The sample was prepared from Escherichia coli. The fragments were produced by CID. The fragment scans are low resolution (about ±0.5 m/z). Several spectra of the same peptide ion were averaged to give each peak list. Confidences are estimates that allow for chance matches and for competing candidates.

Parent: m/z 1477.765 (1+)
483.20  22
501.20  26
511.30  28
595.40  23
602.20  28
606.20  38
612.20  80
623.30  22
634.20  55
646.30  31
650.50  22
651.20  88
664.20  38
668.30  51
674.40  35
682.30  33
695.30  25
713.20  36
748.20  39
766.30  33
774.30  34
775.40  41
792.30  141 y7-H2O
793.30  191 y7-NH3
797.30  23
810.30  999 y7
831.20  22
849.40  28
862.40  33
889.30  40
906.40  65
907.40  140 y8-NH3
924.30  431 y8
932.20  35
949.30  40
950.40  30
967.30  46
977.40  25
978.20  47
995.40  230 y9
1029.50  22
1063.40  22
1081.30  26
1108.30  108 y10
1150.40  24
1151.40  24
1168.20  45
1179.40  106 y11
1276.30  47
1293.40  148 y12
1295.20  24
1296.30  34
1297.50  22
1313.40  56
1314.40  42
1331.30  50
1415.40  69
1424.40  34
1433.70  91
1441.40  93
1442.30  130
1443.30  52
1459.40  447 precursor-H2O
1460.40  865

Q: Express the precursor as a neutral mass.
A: 1476.758 Da, found by subtracting 1.00728 from the m/z and multiplying the difference by 1.

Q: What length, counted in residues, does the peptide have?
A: It contains 14 residues.

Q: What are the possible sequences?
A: AINALANPTTNSYK 99%